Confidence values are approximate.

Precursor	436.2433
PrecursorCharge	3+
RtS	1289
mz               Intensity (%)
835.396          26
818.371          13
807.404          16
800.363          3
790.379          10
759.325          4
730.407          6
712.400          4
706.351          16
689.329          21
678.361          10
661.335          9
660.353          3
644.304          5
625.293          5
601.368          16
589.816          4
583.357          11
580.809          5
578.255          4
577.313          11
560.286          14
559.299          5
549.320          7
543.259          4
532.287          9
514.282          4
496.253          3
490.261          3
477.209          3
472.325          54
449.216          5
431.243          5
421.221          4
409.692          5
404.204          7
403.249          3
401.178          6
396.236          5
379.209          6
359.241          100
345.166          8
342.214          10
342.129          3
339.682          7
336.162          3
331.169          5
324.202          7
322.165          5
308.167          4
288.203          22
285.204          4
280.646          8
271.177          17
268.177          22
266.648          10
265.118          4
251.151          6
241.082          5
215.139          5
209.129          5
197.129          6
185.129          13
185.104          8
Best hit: no confident match

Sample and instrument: The protease used was trypsin. Setup: Q Exactive, HCD.